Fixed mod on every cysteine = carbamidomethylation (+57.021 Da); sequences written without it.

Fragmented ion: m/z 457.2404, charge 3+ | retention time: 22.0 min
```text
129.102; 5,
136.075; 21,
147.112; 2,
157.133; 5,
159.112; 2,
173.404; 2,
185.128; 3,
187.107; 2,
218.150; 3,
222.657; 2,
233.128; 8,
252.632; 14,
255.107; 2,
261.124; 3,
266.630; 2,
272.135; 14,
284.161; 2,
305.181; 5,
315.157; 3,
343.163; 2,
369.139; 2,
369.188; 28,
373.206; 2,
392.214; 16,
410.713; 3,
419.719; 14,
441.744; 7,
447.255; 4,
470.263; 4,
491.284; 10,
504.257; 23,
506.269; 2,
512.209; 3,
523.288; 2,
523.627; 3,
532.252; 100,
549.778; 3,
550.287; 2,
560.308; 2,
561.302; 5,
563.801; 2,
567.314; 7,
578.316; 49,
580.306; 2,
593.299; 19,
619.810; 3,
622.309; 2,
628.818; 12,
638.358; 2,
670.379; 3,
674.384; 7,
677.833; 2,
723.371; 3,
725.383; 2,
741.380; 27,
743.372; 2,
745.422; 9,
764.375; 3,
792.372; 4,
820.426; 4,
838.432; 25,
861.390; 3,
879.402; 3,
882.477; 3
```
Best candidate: LASSEHAISEAVR
Probability: 99%
Elemental formula: C57H96N18O21
Bond coverage: 8 of 12
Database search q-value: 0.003
Precursor neutral mass: 1368.699 Da
Stretches of unproven order: S9-R13
Annotation: 157.13 is a2, 185.13 is b2, 441.74 is y8++, 506.27 is y9++, 549.78 is y10++, 561.30 is y5, 593.30 is y11++, 619.81 is y12-H2O++, 628.82 is y12++, 674.38 is y6, 745.42 is y7, 882.48 is y8

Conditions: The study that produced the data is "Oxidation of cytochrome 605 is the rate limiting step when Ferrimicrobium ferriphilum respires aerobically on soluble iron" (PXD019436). Origin (species): Ferrimicrobium acidiphilum DSM 19497. Sample details: strain: DSM 19497; material: cells. Proteolysis was carried out with trypsin. The mass spectrometer used was Orbitrap Fusion, with HCD as the fragmentation method.